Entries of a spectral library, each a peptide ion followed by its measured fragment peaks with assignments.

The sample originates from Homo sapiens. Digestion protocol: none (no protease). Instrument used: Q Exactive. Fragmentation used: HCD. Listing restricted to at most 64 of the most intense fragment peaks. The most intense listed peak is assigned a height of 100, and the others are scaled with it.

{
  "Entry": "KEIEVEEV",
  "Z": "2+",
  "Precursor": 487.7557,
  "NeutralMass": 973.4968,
  "mz_array": [70.07, 72.08, 74.06, 84.04, 84.08, 86.10, 89.06, 102.06, 104.07, 110.07, 118.09, 120.08, 122.08, 129.10, 132.10, 133.09, 136.08, 159.08, 166.09, 173.09, 173.13, 175.11, 177.11, 183.11, 187.07, 187.11, 189.12, 201.09, 201.12, 215.14, 219.13, 226.15, 229.12, 231.10, 240.13, 241.08, 243.13, 258.14, 259.09, 315.16, 329.16, 358.17, 359.21, 364.70, 371.23, 378.69, 413.20, 422.21, 471.26, 471.34, 478.27, 479.28, 500.27, 510.24, 533.31, 544.82, 545.81, 599.34, 635.29, 653.30, 657.31, 728.38, 756.38, 857.43],
  "intensity_array": [10, 100, 5, 14, 46, 68, 25, 35, 5, 9, 47, 25, 7, 62, 25, 22, 8, 7, 6, 10, 6, 9, 9, 9, 7, 5, 7, 6, 23, 5, 35, 6, 42, 5, 9, 6, 5, 6, 7, 13, 22, 6, 12, 21, 12, 16, 8, 17, 5, 7, 5, 6, 8, 14, 12, 5, 5, 15, 5, 5, 16, 24, 16, 13],
  "ann": ["", "immonium V", "", "immonium E-H2O", "immonium K-NH3", "immonium L/I", "", "immonium E", "", "", "y1+", "", "", "", "", "", "", "", "", "", "", "", "", "", "", "", "", "", "", "", "", "", "y2-H2O+", "", "b2-H2O+", "", "", "b2+", "", "", "", "", "", "b6++", "b3+", "", "", "", "", "", "", "", "b4+", "", "", "", "", "b5+", "", "", "", "b6+", "", "b7+"]
}
Match probability: 0.98

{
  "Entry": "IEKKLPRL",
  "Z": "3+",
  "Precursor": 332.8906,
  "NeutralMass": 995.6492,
  "mz_array": [70.07, 72.08, 74.06, 81.07, 84.04, 84.08, 86.10, 97.07, 102.06, 104.07, 110.07, 111.08, 116.11, 120.08, 122.08, 123.12, 129.10, 132.10, 140.14, 145.05, 153.09, 165.13, 171.13, 193.12, 202.11, 211.13, 212.16, 215.14, 240.13, 243.13, 254.16, 257.20, 258.17, 271.18, 272.17, 292.71, 295.20, 301.21, 306.71, 313.68, 313.72, 314.16, 314.20, 321.22, 324.22, 368.23, 369.19, 369.26, 376.74, 377.77, 378.20, 379.23, 385.26, 424.77, 426.23, 433.28, 434.74, 442.29, 443.75, 481.32, 498.34, 499.33, 541.35, 626.44],
  "intensity_array": [3, 8, 3, 3, 4, 12, 100, 10, 3, 13, 3, 2, 1, 2, 36, 9, 28, 4, 2, 2, 2, 2, 25, 4, 3, 11, 3, 7, 9, 3, 2, 2, 4, 2, 4, 4, 3, 2, 3, 5, 2, 2, 5, 2, 3, 4, 3, 2, 4, 8, 2, 7, 33, 2, 2, 24, 4, 14, 8, 6, 11, 6, 3, 13],
  "ann": ["immonium P", "", "", "", "immonium E-H2O", "immonium K-NH3", "immonium L/I", "", "immonium E", "", "", "", "", "", "", "", "", "y1+", "", "", "", "", "", "", "", "", "", "a2+", "", "b2+", "int(PR)", "int(KK)", "", "y2-NH3+", "", "", "y7+++", "", "b5++", "", "y5++", "", "", "", "", "y3-NH3+", "", "y6-NH3++", "", "y6++", "", "", "y3+", "b7-NH3++", "", "b7++", "", "y7++", "", "b4-H2O+", "y4+", "", "", "y5+"]
}
Match probability: 0.99

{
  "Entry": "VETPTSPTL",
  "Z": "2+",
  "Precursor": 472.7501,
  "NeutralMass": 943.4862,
  "mz_array": [70.07, 72.08, 74.06, 84.04, 84.08, 86.10, 89.06, 101.07, 102.06, 104.07, 110.07, 118.09, 120.08, 122.08, 129.10, 132.10, 133.09, 147.10, 159.08, 161.09, 166.09, 171.11, 173.09, 181.10, 185.16, 187.07, 187.11, 189.12, 199.11, 201.09, 201.12, 203.10, 205.12, 213.16, 215.14, 229.12, 231.10, 233.15, 243.13, 258.15, 268.13, 286.14, 299.17, 312.19, 330.17, 330.21, 340.68, 349.69, 360.21, 369.18, 387.19, 399.23, 417.24, 466.23, 484.24, 579.29, 588.31, 597.31, 615.33, 698.37, 701.39, 716.38, 783.47, 795.41],
  "intensity_array": [50, 70, 11, 8, 19, 100, 7, 6, 12, 8, 4, 9, 21, 18, 27, 54, 7, 3, 5, 3, 8, 10, 8, 5, 4, 5, 8, 5, 15, 9, 33, 3, 4, 4, 13, 44, 5, 12, 21, 3, 9, 8, 4, 11, 8, 22, 5, 3, 4, 4, 6, 4, 5, 3, 5, 7, 7, 13, 8, 6, 10, 6, 4, 4],
  "ann": ["immonium P", "immonium V", "immonium T", "immonium E-H2O", "", "immonium L/I", "", "", "immonium E", "", "", "", "", "", "", "y1+", "", "", "", "", "", "int(TP-CO)", "", "int(TP-H2O)", "", "", "", "", "int(TP)", "", "a2+", "int(ET-CO)", "", "", "y2-H2O+", "b2+", "int(ET)", "y2+", "", "", "int(PTS-H2O)", "int(PTS)", "", "y3-H2O+", "b3+", "y3+", "", "", "", "", "int(TPTS)", "y4-H2O+", "y4+", "", "int(PTSPT)", "", "", "", "y6+", "y7-H2O+", "", "y7+", "", ""]
}
Match probability: 0.99